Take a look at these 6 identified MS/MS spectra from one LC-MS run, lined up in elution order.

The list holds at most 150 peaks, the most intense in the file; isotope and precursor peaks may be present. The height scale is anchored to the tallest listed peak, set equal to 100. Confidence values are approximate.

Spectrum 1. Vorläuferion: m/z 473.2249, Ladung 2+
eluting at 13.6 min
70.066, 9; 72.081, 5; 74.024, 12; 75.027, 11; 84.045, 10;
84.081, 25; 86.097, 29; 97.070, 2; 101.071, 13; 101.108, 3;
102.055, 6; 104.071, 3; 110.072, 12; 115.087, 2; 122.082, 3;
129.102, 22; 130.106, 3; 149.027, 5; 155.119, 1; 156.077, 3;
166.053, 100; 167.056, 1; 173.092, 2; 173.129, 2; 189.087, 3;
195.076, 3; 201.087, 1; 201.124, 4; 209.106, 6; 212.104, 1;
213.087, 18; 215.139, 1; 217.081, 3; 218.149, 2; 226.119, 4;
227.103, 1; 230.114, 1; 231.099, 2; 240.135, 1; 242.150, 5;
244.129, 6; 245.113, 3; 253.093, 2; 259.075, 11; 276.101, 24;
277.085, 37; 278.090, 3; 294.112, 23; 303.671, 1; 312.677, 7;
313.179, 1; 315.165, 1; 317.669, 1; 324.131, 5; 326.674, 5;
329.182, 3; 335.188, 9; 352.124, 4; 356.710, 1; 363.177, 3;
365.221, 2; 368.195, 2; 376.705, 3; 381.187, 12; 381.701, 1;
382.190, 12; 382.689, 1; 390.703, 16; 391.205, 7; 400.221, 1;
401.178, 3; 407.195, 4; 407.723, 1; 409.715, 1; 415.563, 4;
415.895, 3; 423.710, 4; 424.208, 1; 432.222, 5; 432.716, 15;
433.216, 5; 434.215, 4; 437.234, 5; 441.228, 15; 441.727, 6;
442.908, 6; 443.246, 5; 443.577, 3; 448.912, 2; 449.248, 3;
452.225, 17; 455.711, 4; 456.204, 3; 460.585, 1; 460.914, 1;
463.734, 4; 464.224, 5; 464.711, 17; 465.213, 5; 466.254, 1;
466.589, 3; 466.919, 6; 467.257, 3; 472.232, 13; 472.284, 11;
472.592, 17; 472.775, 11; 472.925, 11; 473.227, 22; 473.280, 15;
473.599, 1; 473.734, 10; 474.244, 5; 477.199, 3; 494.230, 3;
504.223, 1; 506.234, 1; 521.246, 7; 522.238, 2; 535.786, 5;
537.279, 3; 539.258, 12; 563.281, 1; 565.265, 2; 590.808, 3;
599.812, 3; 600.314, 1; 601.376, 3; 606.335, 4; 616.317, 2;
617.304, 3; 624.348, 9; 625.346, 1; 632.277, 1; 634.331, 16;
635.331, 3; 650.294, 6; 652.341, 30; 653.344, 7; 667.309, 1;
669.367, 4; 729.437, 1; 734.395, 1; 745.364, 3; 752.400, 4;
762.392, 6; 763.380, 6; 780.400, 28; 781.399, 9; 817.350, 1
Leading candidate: KDHASIQM(+15.99) - almost certain, 99%
Molecular formula: C38H64N12O14S; Bonds covered: 7 of 7; Source protein: Small ribosomal subunit protein eS21 (RPS21, P63220); Measured neutral mass: 944.435 Da
Peak identities:
- immonium Q-NH3, 84.05
- immonium K-NH3, 84.08
- immonium L/I, 86.10
- immonium Q, 101.07
- a1, 101.11
- y1-CH4SO, 102.06
- immonium H, 110.07
- y1, 166.05
- y1+i, 167.06
- internal SI-CO, 173.13
- internal SI, 201.12
- b2-H2O, 226.12
- b2-NH3, 227.10
- y2-CH4SO, 230.11
- internal IQ, 242.15
- b2, 244.13
- internal DH, 253.09
- y2-H2O, 276.10
- y2-NH3, 277.09
- y2-NH3+i, 278.09
- y2, 294.11
- b6-H2O²⁺, 317.67
- internal DHA, 324.13
- b6²⁺, 326.67
- internal SIQ, 329.18
- b3-H2O, 363.18
- b3, 381.19
- b7-H2O²⁺, 381.70
- b7-NH3²⁺, 382.19
- b7-NH3²⁺+i, 382.69
- b7²⁺, 390.70
- b7²⁺+i, 391.21
- internal ASIQ, 400.22
- y3, 407.20
- precursor-CH4SO²⁺, 441.23
- precursor-CH4SO²⁺+i, 441.73
- b4, 452.23
- precursor-H2O²⁺, 464.22
- precursor-NH3²⁺, 464.71
- precursor-NH3²⁺+i, 465.21
- precursor²⁺, 473.23
- y4-NH3, 477.20
- y4, 494.23
- b5-H2O, 521.25
- b5, 539.26
- y5, 565.27
- a6, 624.35
- a6+i, 625.35
- b6-H2O, 634.33
- b6-H2O+i, 635.33
- b6, 652.34
- b6+i, 653.34
- a7, 752.40
- b7-H2O, 762.39
- b7-NH3, 763.38
- b7, 780.40
- b7+i, 781.40
- y7, 817.35

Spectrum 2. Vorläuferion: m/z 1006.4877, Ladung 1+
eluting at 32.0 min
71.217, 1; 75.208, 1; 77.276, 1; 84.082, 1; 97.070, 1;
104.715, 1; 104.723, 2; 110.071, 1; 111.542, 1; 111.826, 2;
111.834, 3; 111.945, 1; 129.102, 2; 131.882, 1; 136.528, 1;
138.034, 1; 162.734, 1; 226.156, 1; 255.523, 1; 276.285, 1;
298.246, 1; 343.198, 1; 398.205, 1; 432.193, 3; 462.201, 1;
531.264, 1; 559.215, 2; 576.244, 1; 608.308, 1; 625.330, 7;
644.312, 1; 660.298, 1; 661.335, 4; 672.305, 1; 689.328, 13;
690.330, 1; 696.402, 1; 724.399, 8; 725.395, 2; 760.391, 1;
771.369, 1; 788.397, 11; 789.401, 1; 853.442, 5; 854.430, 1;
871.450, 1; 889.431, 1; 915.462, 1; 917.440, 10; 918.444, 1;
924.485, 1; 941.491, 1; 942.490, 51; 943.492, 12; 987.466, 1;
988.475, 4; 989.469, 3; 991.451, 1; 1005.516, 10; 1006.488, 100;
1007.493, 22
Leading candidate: KEGM(+15.99)NIVEA - almost certain, 99%
Molecular formula: C41H71N11O16S; Bonds covered: 5 of 8; Source protein: Peptidyl-prolyl cis-trans isomerase A (PPIA, P62937); Measured neutral mass: 1005.480 Da
Peak identities:
- immonium K-NH3, 84.08
- b4-CH4SO, 398.21
- internal GM(+15.99)NI, 432.19
- b4, 462.20
- b5-NH3, 559.22
- b5, 576.24
- b6-CH4SO, 625.33
- a6, 661.34
- b6-NH3, 672.31
- b6, 689.33
- b6+i, 690.33
- b7-CH4SO, 724.40
- b7-NH3, 771.37
- b7, 788.40
- b7+i, 789.40
- b8-CH4SO, 853.44
- b8, 917.44
- b8+i, 918.44
- precursor-CH4SO, 942.49
- precursor-CH4SO+i, 943.49
- precursor-H2O, 988.48
- precursor, 1006.49
- precursor+i, 1007.49

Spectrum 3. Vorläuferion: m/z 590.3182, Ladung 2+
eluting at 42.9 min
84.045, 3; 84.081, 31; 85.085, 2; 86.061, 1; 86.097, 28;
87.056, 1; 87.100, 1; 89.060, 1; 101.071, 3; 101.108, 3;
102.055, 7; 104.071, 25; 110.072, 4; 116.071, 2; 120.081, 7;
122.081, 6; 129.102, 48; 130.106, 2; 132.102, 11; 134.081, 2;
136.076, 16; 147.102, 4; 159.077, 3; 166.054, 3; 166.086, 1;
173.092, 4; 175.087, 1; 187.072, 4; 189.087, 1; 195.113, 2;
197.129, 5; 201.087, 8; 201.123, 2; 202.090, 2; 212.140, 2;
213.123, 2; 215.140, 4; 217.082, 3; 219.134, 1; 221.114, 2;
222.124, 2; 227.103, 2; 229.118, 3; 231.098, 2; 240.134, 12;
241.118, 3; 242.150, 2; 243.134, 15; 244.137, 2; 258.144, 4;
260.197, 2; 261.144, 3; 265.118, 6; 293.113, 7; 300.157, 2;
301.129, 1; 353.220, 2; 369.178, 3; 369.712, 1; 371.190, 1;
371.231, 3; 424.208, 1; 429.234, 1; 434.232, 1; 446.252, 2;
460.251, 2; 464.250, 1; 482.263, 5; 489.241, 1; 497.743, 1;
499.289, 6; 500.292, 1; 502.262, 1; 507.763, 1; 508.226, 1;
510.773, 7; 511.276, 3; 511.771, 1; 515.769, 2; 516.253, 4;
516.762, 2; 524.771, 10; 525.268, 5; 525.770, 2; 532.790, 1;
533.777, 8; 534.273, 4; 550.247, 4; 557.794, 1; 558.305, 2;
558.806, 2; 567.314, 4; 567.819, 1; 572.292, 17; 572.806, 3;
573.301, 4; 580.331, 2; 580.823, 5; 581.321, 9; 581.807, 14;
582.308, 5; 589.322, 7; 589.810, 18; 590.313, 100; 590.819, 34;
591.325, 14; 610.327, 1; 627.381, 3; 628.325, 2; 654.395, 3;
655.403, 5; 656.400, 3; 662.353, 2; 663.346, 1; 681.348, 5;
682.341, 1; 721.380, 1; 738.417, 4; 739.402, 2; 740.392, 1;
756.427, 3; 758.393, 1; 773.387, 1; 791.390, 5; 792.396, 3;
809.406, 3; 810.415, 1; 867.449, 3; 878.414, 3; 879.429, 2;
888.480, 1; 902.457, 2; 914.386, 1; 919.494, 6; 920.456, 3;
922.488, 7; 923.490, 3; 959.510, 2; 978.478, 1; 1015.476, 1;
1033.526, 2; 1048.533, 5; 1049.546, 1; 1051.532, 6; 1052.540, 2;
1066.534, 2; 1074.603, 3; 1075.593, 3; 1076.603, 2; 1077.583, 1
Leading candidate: KELQKEYEI - almost certain, 99%
Molecular formula: C53H86N12O18; Bonds covered: 8 of 8; Source protein: Golgin subfamily B member 1 (GOLGB1, Q14789); Measured neutral mass: 1178.622 Da
Peak identities:
- immonium E-H2O, 84.05
- immonium K-NH3, 84.08
- immonium K-NH3+i, 85.09
- immonium L/I, 86.10
- immonium L/I+i, 87.10
- immonium Q, 101.07
- a1, 101.11
- immonium E, 102.06
- y1, 132.10
- immonium Y, 136.08
- b2-H2O, 240.13
- b2-NH3, 241.12
- y2-H2O, 243.13
- y2-H2O+i, 244.14
- b2, 258.14
- y2, 261.14
- b3-H2O, 353.22
- b6-H2O²⁺, 369.71
- b3, 371.23
- y3, 424.21
- b7²⁺, 460.25
- b4-NH3, 482.26
- b4, 499.29
- b4+i, 500.29
- b8-H2O²⁺, 515.77
- b8-NH3²⁺, 516.25
- b8²⁺, 524.77
- b8²⁺+i, 525.27
- b8²⁺+2i, 525.77
- precursor-NH3²⁺, 581.81
- precursor-NH3²⁺+i, 582.31
- precursor²⁺, 590.31
- precursor²⁺+i, 590.82
- precursor²⁺+2i, 591.33
- b5, 627.38
- y5, 681.35
- b6-H2O, 738.42
- b6-NH3, 739.40
- b6, 756.43
- y6-H2O, 791.39
- y6-H2O+i, 792.40
- y6, 809.41
- y6+i, 810.42
- b7-NH3, 902.46
- b7, 919.49
- y7, 922.49
- y7+i, 923.49
- y8-H2O, 1033.53
- b8, 1048.53
- y8, 1051.53
- y8+i, 1052.54

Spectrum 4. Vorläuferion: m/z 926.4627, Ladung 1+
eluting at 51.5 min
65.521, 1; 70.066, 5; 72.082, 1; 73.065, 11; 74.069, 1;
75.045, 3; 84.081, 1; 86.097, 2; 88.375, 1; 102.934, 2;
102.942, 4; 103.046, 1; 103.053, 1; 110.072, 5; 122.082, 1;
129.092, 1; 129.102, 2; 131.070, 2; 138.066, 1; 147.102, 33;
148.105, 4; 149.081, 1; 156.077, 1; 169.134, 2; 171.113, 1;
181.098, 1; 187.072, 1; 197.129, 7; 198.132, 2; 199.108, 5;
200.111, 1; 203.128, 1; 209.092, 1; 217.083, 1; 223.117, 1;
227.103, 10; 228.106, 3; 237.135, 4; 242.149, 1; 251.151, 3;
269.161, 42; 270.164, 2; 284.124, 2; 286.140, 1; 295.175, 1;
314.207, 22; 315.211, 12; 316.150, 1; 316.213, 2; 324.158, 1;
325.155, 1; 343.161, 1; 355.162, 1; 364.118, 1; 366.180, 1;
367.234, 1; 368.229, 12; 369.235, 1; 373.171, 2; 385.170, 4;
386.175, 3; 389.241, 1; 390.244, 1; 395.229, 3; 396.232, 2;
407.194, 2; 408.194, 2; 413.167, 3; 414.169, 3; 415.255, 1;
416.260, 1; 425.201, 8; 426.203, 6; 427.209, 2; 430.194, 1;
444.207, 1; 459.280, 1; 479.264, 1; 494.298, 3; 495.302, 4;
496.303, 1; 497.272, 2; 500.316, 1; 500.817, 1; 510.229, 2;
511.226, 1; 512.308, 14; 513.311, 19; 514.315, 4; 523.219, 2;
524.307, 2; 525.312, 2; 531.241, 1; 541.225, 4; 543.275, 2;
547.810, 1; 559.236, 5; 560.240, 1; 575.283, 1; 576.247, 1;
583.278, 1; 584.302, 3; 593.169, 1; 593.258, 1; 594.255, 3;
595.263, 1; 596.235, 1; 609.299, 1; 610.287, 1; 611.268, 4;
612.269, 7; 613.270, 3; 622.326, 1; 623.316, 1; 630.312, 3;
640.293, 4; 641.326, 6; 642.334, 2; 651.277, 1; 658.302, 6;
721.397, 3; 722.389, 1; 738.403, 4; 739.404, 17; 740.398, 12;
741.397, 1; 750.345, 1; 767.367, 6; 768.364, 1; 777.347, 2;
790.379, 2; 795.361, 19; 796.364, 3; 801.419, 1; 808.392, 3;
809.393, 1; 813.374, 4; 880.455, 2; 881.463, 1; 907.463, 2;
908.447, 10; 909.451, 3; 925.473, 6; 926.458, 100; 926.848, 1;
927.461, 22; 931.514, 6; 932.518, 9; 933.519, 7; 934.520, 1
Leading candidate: GEVGSEVHL - almost certain, 99%
Molecular formula: C39H63N11O15; Bonds covered: 7 of 8; Source protein: Claspin (CLSPN, Q9HAW4); Measured neutral mass: 925.455 Da
Peak identities:
- immonium V, 72.08
- immonium L/I, 86.10
- immonium H, 110.07
- b2, 187.07
- y2-H2O, 251.15
- y2, 269.16
- y2+i, 270.16
- b3, 286.14
- internal SEV, 316.15
- b4, 343.16
- internal EVH, 366.18
- y3, 368.23
- y3+i, 369.24
- internal EVGS, 373.17
- b5, 430.19
- y4-H2O, 479.26
- y4, 497.27
- a6, 531.24
- b6-H2O, 541.23
- b6, 559.24
- b6+i, 560.24
- y5, 584.30
- y6-H2O, 623.32
- a7, 630.31
- b7-H2O, 640.29
- y6, 641.33
- y6+i, 642.33
- b7, 658.30
- y7-H2O, 722.39
- y7, 740.40
- y7+i, 741.40
- a8, 767.37
- a8+i, 768.36
- b8-H2O, 777.35
- b8, 795.36
- b8+i, 796.36
- precursor-H2O, 908.45
- precursor-H2O+i, 909.45
- precursor, 926.46
- precursor+i, 927.46

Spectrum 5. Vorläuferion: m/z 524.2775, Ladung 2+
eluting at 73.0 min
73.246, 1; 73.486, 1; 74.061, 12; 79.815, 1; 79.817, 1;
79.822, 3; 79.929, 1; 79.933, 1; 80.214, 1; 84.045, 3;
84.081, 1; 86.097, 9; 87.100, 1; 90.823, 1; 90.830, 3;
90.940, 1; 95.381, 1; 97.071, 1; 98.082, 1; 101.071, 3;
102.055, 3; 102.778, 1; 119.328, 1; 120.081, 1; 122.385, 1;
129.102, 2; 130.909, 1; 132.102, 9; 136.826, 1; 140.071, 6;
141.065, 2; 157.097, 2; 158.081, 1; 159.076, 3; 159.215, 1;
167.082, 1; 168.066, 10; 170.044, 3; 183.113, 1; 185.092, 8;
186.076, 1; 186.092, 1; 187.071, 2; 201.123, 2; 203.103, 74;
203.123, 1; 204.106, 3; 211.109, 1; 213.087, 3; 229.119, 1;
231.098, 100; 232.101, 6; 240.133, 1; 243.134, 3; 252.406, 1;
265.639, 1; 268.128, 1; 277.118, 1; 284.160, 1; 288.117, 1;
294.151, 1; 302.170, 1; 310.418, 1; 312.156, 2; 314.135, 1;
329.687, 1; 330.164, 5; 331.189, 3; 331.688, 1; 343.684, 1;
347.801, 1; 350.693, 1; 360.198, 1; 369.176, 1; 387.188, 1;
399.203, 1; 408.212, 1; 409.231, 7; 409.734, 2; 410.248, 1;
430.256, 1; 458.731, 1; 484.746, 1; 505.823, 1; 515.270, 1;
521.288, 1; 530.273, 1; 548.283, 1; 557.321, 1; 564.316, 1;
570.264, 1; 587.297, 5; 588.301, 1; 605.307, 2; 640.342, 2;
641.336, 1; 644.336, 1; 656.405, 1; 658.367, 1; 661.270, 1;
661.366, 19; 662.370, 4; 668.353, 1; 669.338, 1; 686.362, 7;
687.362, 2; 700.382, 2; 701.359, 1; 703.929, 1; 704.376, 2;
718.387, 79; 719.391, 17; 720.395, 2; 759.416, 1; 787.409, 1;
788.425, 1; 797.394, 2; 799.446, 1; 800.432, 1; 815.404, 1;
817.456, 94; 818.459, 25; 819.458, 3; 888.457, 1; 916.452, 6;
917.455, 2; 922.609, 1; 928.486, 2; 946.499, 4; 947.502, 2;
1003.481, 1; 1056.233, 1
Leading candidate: TEVGPRFEL - almost certain, 99%
Molecular formula: C47H74N12O15; Bonds covered: 8 of 8; Source protein: U3 small nucleolar ribonucleoprotein protein IMP4 (IMP4, Q96G21); Measured neutral mass: 1046.540 Da
Peak identities:
- a1, 74.06
- immonium E-H2O, 84.05
- immonium L/I, 86.10
- immonium L/I+i, 87.10
- immonium E, 102.06
- immonium F, 120.08
- internal VG-CO, 129.10
- y1, 132.10
- internal VG, 157.10
- internal EV-CO, 201.12
- a2, 203.10
- a2+i, 204.11
- internal EV-H2O, 211.11
- b2-H2O, 213.09
- internal EV, 229.12
- b2, 231.10
- b2+i, 232.10
- y2-H2O, 243.13
- internal FE, 277.12
- a3, 302.17
- b3-H2O, 312.16
- b3, 330.16
- y5²⁺, 331.19
- y5²⁺+i, 331.69
- y6-H2O²⁺, 350.69
- b4-H2O, 369.18
- b4, 387.19
- y3, 408.21
- y7²⁺, 409.23
- y7²⁺+i, 409.73
- internal VGPR, 410.25
- b8²⁺, 458.73
- precursor-H2O²⁺, 515.27
- internal PRFE, 530.27
- y4, 564.32
- b6, 640.34
- y5-NH3, 644.34
- y5, 661.37
- y5+i, 662.37
- y6-H2O, 700.38
- y6-NH3, 701.36
- y6, 718.39
- y6+i, 719.39
- y6+2i, 720.40
- a7, 759.42
- b7, 787.41
- y7-H2O, 799.45
- y7-NH3, 800.43
- y7, 817.46
- y7+i, 818.46
- y7+2i, 819.46
- a8, 888.46
- b8, 916.45
- b8+i, 917.46
- y8-H2O, 928.49
- y8, 946.50
- y8+i, 947.50

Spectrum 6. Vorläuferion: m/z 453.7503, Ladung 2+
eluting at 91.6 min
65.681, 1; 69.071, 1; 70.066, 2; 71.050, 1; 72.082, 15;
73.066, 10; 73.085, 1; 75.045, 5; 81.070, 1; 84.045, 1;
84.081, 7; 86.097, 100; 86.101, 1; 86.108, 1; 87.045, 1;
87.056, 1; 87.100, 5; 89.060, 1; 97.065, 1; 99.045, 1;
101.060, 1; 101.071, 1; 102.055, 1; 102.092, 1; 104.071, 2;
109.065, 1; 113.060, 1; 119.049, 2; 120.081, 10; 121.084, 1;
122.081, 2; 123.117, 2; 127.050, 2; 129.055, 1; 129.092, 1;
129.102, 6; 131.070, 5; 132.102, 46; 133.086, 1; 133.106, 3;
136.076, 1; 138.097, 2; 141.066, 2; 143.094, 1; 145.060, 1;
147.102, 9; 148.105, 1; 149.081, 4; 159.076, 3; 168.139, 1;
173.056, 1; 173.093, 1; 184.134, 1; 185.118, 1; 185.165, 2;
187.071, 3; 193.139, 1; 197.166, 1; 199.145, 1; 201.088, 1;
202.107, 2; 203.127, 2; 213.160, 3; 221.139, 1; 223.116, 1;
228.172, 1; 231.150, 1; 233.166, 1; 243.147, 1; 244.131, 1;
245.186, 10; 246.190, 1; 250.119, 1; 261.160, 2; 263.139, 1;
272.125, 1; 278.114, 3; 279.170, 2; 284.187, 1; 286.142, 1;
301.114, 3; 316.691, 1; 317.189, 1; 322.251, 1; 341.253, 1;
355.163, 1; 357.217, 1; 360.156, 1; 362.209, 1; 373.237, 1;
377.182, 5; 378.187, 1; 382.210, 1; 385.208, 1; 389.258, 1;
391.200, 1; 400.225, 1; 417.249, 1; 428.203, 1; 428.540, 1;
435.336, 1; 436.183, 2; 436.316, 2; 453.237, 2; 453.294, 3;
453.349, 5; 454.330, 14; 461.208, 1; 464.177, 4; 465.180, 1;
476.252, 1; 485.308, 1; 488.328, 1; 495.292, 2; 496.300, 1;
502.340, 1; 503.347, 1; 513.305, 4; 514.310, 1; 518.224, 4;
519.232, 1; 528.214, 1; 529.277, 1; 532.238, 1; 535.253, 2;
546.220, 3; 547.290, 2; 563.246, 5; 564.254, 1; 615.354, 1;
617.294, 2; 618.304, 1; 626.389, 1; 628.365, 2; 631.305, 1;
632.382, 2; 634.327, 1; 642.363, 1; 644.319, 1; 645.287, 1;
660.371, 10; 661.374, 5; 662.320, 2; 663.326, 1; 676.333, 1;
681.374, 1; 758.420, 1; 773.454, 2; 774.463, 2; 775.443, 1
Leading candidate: GENYVVLL - highly likely, 95%
Molecular formula: C42H67N9O13; Bonds covered: 6 of 7; Measured neutral mass: 905.486 Da
Peak identities:
- immonium V, 72.08
- immonium V+i, 73.09
- immonium E-H2O, 84.05
- immonium L/I, 86.10
- immonium N, 87.06
- immonium E, 102.06
- y1, 132.10
- y1+i, 133.11
- immonium Y, 136.08
- a2, 159.08
- internal VL-CO, 185.17
- b2, 187.07
- internal VV, 199.15
- internal VL, 213.16
- y2, 245.19
- y2+i, 246.19
- internal NY-CO, 250.12
- internal YV, 263.14
- internal NY, 278.11
- b3, 301.11
- internal YVV, 362.21
- internal NYV, 377.18
- internal NYV+i, 378.19
- a4, 436.18
- b4, 464.18
- b4+i, 465.18
- internal NYVV, 476.25
- a5, 535.25
- b5-NH3, 546.22
- b5, 563.25
- b5+i, 564.25
- b6-NH3, 645.29
- b6, 662.32
- b6+i, 663.33

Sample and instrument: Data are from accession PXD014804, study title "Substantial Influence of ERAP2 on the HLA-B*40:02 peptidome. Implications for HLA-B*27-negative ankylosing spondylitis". The biological source of the sample is Homo sapiens. Sample details: strain: HMy2.C1R transfected with HLA-B*40:02; material: B lymphoblastoid cells; extract: HLA class I-bound peptides (W6/32 immunoaffinity, acid elution). Note that the peptides were measured with no protease digestion. For these measurements the instrument was Q Exactive and fragmentation was done by HCD.